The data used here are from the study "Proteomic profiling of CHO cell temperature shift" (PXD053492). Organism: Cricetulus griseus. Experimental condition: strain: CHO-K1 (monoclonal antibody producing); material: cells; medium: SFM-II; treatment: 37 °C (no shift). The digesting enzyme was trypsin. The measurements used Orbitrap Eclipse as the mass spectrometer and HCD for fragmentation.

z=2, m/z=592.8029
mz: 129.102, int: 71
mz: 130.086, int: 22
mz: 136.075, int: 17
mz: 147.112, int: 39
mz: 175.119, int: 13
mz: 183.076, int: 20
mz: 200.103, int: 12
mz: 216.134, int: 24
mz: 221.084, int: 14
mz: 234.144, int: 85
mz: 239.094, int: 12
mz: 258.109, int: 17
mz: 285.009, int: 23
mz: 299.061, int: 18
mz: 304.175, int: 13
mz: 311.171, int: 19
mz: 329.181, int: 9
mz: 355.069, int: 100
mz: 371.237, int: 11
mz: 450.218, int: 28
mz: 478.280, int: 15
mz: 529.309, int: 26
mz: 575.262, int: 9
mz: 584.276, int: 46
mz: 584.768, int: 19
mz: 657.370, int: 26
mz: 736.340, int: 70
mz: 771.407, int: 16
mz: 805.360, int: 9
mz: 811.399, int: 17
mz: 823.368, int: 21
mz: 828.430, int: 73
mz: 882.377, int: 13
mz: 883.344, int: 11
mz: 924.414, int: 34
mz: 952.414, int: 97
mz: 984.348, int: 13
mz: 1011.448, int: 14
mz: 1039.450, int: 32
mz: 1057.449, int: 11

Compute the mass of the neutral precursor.
1183.591 Da, found by subtracting 1.00728 from the m/z and multiplying the difference by 2.

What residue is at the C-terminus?
R = arginine.

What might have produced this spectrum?
- EAGVGNGASAPVR (0.99)

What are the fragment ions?
y1: 175.119
b2-H2O: 183.076
b3: 258.109
y7^2+: 329.181
y3: 371.237
y5: 529.309
y7: 657.370
y8: 771.407
y9-NH3: 811.399
y9: 828.430
Looks chimeric with: RFPGYDSESK (2+, m/z 593.28): y1 147.112, y2 234.144, b2 304.175, y4 450.218, b6 736.340, b7 823.368, y8 882.377, b8 952.414, b9 1039.450